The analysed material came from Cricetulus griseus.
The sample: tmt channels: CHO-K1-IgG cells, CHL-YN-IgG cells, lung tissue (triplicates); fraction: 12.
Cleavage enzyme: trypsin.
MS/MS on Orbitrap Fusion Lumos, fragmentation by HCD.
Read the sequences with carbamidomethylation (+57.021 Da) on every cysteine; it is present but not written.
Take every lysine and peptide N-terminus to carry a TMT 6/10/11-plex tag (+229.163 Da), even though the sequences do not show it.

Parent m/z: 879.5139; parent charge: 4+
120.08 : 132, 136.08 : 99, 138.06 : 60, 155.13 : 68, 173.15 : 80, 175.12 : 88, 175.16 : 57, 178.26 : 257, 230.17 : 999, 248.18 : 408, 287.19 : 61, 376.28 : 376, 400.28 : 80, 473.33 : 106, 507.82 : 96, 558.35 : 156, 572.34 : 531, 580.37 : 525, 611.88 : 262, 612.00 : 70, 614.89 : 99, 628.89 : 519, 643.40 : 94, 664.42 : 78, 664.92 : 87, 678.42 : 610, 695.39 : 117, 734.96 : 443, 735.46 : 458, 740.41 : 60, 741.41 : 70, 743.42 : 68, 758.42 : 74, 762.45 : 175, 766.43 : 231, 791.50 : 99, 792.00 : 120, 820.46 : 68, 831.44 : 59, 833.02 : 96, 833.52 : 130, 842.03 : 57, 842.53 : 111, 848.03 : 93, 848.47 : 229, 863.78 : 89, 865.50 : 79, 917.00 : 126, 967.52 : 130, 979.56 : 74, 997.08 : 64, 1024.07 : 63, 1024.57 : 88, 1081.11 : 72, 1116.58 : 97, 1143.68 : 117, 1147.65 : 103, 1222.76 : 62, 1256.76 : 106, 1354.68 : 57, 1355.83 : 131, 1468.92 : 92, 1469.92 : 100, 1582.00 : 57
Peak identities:
y1 +K: 376.28
y3 +GF: 580.37
y4 +D: 695.39
y5 +A: 766.43
y6 +V: 865.50
y7 +K: 1222.76
y7²⁺: 611.88
y10²⁺ +SVD: 762.45
y12²⁺ +GD: 848.47
y13²⁺ +H: 917.00
y14²⁺ +T: 967.52
y15²⁺ +L: 1024.07
b1 +G: 287.19
b2 +L: 400.28
b5²⁺ +QKE: 507.82
b6 +E: 1143.68
b6²⁺: 572.34
b7 +I: 1256.76
b7²⁺: 628.89
b8 +V: 1355.83
b8²⁺: 678.42
b9 +L: 1468.92
b9²⁺: 734.96
b10 +L: 1582.00
b10²⁺: 791.50
b11²⁺ +T: 842.03
b11-H2O²⁺: 833.02
b16-NH3²⁺: 1081.11
int. DKVA: 643.40
immonium F: 120.08
intact tag: 230.17
b9²⁺+i: 735.46
b10²⁺+i: 792.00
b11-H2O²⁺+i: 833.52
b11²⁺+i: 842.53
y15²⁺+i: 1024.57
b9+i: 1469.92
Candidate peptides: {"GLQKEEIVLLTHGDSVDKVADGFK": "confident, 99%"}
Modifications: only the fixed ones | Chemical formula: C147[13C]16H268N34[15N]4O46 | Monoisotopic mass: 3514.0218 Da | Precursor mass error: +1.3 ppm | Intensity explained: 74% | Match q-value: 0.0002 | Stretches of unproven order: Q3-E5, G13-D14, S15-D17, G22-F23